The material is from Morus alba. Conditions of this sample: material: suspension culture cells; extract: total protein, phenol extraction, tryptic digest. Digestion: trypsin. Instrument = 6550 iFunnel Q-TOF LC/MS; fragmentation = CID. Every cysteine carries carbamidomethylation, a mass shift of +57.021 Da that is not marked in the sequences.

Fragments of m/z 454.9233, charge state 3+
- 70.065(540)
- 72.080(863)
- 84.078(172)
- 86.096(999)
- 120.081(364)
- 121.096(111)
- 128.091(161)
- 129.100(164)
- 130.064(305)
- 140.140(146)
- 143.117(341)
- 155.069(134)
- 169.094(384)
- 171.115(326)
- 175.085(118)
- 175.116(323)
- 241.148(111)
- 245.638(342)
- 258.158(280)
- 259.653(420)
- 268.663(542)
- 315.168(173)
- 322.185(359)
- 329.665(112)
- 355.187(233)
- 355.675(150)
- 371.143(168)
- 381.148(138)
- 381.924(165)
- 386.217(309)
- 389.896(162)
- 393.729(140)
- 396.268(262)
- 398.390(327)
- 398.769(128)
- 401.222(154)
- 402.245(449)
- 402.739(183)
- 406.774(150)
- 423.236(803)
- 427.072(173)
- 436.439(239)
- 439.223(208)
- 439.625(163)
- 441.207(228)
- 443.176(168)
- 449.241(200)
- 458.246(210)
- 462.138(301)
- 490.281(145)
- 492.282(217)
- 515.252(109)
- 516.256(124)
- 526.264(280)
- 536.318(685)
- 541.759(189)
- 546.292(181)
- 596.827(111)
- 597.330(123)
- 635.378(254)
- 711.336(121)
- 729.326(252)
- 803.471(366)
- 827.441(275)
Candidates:
1) GLFNGAPAVITFR [0.99]
Molecular formula: C64H99N17O16
Monoisotopic mass: 1361.7456 Da
Mass error: +1.8 ppm
Bond coverage: 7 of 12
Protein match: Translocon-associated protein subunit beta (L484_008714, W9R8U7)
Position in protein: 111-123
Order not shown by the fragments: G1-L2, F3-A6, P7-A8
What each peak is:
ion	m/z
y1	175.116
y2	322.185
y3	423.236
y4	536.318
y4 2+	268.663
y5	635.378
y7	803.471
y7 2+	402.245
y11 2+	596.827
b2	171.115
b9	827.441
y4-H2O 2+	259.653
y7-NH3 2+	393.729
b8-NH3	711.336
a2	143.117
p-NH3 3+	449.241
imm(P)	70.065
imm(V)	72.080
imm(L/I)	86.096
imm(F)	120.081
y11 2+ M+1	597.330